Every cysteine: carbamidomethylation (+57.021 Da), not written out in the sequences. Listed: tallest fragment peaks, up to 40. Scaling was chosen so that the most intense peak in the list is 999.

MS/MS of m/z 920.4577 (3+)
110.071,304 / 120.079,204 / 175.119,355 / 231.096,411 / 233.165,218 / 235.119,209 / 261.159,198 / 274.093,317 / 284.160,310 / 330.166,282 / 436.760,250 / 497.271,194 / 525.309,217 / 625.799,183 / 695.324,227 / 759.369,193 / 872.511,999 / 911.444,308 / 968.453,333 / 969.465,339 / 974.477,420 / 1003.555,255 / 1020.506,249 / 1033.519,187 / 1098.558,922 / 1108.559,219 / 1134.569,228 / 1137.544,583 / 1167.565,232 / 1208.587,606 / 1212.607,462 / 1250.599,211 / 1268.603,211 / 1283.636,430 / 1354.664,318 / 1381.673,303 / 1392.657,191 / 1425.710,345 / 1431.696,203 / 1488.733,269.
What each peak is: 525.309 y4+; 872.511 y7+ +PHI; 436.760 y7++; 1003.555 y8+ +M; 1134.569 y9+ +M; 1392.657 y11+ +EE; 231.096 b2+ +TE; 330.166 b3+ +V; 695.324 b6+ +VEH; 1020.506 b9+ +PEV; 1167.565 b10+ +F; 1268.603 b11+ +T; 1250.599 b21++; 911.444 y15-NH3++; 625.799 b11-H2O++; 110.071 Imm-H; 120.079 Imm-F
Peptide call: TEVVEHPEVFTVEEMMPHIQHLK
Est. probability: 0.99
Calculated mass: 2758.3459 Da
Precursor error: +2.0 ppm
Matched intensity: 38%
Cleavages seen: 12 of 22
Species: Bos taurus
Stretches of unproven order: T1-E2, V4-H6, P7-V9, P17-I19, Q20-H21, L22-K23
Probably mixed in: TSILAAANPIESQWNPK/2 at m/z 920.48, with 1098.558 y9+; 1283.636 y11+; 1354.664 y12+; 1425.710 y13+

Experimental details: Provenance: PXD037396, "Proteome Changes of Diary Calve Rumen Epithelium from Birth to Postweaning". The sample derives from Bos taurus. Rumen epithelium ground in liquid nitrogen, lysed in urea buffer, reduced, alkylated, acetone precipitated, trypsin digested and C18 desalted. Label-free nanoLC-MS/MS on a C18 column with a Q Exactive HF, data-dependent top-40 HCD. Digest: trypsin. Data were collected with HCD fragmentation on Q Exactive HF.